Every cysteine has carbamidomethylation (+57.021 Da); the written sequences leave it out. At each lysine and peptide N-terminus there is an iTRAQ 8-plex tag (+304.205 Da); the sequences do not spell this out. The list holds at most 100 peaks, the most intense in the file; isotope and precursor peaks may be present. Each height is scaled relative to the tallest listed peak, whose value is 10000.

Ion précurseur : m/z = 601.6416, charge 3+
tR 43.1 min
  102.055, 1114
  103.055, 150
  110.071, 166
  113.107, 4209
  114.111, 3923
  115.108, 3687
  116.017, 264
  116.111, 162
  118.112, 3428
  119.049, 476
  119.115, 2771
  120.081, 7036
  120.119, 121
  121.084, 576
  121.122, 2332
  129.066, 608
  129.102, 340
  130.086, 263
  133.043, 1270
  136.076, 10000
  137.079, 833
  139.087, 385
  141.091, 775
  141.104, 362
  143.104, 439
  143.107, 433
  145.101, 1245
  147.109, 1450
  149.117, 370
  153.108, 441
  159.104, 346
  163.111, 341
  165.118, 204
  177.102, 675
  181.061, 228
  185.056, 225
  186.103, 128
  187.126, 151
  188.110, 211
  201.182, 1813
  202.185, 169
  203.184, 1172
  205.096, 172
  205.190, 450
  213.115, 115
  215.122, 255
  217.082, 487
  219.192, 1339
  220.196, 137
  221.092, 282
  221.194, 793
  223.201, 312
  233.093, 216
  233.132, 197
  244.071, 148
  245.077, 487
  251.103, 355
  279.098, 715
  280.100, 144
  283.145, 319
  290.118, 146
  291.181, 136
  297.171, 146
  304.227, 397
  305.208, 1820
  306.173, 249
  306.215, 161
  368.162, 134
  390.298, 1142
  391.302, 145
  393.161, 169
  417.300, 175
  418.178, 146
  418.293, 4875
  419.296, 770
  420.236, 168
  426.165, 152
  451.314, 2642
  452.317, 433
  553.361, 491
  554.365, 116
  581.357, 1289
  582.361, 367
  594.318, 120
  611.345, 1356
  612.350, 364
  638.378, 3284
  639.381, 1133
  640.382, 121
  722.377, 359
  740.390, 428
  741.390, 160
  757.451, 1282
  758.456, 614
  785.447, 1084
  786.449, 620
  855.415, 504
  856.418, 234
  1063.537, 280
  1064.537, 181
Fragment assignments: 102.055 (immonium E) | 113.107 (reporter) | 114.111 (reporter) | 115.108 (reporter) | 116.111 (reporter) | 118.112 (reporter) | 119.115 (reporter) | 120.119 (reporter) | 121.122 (reporter) | 133.043 (immonium C(cam)) | 136.076 (immonium Y) | 137.079 (immonium Y isotope) | 177.102 (internal GF-CO) | 205.096 (internal GF) | 217.082 (internal DE-CO) | 221.092 (internal YG) | 245.077 (internal DE) | 251.103 (internal YD-CO) | 279.098 (internal YD) | 280.100 (internal YD isotope) | 305.208 (intact tag) | 306.173 (y2++) | 368.162 (internal YGF) | 390.298 (a1) | 391.302 (a1 isotope) | 418.293 (b1) | 419.296 (b1 isotope) | 426.165 (internal FYD) | 451.314 (y1) | 452.317 (y1 isotope) | 553.361 (a2) | 554.365 (a2 isotope) | 581.357 (b2) | 582.361 (b2 isotope) | 594.318 (y2-NH3) | 611.345 (y2) | 612.350 (y2 isotope) | 638.378 (b3) | 639.381 (b3 isotope) | 640.382 (b3 2nd isotope) | 722.377 (y3-H2O) | 740.390 (y3) | 741.390 (y3 isotope) | 757.451 (a4) | 758.456 (a4 isotope) | 785.447 (b4) | 786.449 (b4 isotope) | 855.415 (y4) | 856.418 (y4 isotope) | 1063.537 (b6) | 1064.537 (b6 isotope)
Leading candidate: IYGFYDECK, 0.99
Formula: C69[13C]14H123N17[15N]2O23S
Theoretical neutral mass: 1801.9170 Da
Matched intensity: 71%
Backbone bonds with an ion: 8 of 8
Stretches of unproven order: none

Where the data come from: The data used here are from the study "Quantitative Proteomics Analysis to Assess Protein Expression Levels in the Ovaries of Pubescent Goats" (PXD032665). Taxonomy: Capra hircus. Experimental condition: strain: Anhui white goat; material: ovary; itraq mix: prepubertal and pubertal ovaries. The peptides come from proteins digested with trypsin. Source instrument: Q Exactive HF.